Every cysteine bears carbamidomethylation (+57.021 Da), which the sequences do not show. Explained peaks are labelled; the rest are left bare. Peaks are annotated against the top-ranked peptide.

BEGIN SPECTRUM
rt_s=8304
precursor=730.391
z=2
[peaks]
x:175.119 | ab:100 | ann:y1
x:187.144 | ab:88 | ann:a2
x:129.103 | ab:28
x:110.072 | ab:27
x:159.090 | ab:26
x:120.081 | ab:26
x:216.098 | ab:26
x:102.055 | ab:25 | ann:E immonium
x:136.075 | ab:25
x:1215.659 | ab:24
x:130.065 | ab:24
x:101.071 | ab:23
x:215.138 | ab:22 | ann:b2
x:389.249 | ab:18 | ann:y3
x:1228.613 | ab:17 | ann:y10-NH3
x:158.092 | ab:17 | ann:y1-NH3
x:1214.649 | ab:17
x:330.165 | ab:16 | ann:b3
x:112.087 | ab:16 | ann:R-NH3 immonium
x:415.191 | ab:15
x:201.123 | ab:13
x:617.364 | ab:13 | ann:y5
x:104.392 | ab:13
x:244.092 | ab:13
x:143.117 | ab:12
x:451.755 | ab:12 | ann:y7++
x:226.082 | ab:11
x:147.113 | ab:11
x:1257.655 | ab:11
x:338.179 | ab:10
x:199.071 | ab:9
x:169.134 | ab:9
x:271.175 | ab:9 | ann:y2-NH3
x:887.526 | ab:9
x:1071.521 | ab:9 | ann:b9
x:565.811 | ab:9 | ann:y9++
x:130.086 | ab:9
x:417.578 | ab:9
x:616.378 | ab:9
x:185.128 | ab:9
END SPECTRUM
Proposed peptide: TIDIDREVETLR
Estimated probability: 0.99
Other candidates: none in contention
Intensity explained: 47%; Cleavages seen: 6 of 11; Protein match: DNA-directed RNA polymerase subunit beta' (rpoC, Q7WRD8); Protein positions: 191-202; Neutral mass: 1458.767 Da

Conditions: Sample origin: Bordetella bronchiseptica. Proteins were subjected to digestion with trypsin. Instrument | Q Exactive.